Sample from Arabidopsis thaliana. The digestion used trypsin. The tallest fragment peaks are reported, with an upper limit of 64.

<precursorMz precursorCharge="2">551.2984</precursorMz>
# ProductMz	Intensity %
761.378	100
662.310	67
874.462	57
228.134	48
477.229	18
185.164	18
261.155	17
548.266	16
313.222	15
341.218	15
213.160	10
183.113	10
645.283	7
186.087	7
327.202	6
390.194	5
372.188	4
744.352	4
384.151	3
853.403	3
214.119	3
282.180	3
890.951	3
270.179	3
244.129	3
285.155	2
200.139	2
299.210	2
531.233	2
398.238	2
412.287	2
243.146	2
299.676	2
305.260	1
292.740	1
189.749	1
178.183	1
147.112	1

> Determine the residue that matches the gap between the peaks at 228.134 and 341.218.
A gap of 113.084 fits leucine or isoleucine (L/I), residue mass 113.084.

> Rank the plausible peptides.
AGVIVNASENK 0.99

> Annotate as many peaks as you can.
y7 (761.378) | y6 (662.310) | y8 (874.462) | b3 (228.134) | y4 (477.229) | VI-CO internal (185.164) | y2 (261.155) | y5 (548.266) | a4 (313.222) | b4 (341.218) | VI internal (213.160) | y6-NH3 (645.283) | NA internal (186.087) | IVN internal (327.202) | y3 (390.194) | y3-H2O (372.188) | y7-NH3 (744.352) | VN internal (214.119) | GVI internal (270.179) | y2-NH3 (244.129) | VNA internal (285.155) | a3 (200.139) | IVNA internal (398.238) | y2-H2O (243.146) | y1 (147.112)

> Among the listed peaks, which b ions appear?
b3 and b4.

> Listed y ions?
y1, y2, y3, y4, y5, y6, y7 and y8.

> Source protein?
DNA-damage-repair/toleration protein 111 (DRT111, P42698), residues 253 to 263; it is shared, with other genes numbering 2.